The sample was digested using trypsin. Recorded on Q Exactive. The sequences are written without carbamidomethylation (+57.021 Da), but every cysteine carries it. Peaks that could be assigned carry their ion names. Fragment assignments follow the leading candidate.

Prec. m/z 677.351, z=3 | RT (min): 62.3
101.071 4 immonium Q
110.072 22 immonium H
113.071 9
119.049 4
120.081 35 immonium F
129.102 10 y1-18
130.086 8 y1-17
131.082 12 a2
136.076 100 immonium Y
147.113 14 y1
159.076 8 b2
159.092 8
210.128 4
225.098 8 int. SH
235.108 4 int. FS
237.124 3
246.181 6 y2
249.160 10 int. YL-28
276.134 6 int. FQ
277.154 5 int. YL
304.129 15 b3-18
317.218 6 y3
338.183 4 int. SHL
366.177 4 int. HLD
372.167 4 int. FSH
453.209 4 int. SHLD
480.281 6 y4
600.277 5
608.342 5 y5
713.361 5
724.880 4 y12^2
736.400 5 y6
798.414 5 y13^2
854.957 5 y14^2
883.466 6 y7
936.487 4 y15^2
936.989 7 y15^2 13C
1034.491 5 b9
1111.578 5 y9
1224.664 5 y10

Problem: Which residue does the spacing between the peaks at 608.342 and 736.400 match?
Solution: Gap of 128.058 observed, consistent with residue mass 128.059 for glutamine (Q).

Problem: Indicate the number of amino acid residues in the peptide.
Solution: 17 residues long.

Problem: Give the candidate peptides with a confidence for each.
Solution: GTYLFSHLDIFQQYAVK
Estimated probability: 0.99
Runners-up: none found